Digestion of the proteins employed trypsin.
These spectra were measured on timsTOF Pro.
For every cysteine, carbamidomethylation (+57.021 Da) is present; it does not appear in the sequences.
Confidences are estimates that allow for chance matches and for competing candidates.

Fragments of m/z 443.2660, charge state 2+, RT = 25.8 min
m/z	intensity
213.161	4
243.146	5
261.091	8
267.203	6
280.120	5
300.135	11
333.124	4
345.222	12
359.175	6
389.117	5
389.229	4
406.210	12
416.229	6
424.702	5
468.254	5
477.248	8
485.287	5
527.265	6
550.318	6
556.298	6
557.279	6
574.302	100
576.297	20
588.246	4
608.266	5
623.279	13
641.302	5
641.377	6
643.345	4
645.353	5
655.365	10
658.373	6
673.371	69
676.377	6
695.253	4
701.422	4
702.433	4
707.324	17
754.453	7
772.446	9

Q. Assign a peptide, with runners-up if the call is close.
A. LVVPAMQK
Est. probability: 0.99
Not ruled out: none close

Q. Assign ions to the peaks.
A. {"574.302": "y5", "673.371": "y6", "406.210": "y3", "772.446": "y7", "477.248": "y4", "557.279": "y5-NH3", "213.161": "b2"}

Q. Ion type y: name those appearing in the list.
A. y3, y4, y5, y6 and y7.

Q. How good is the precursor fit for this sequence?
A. Error +2.4 ppm vs. calculated m/z 443.2650.

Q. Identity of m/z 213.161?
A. m/z 213.161 corresponds to b2, i.e. the first 2 residues (LV), charge 1+.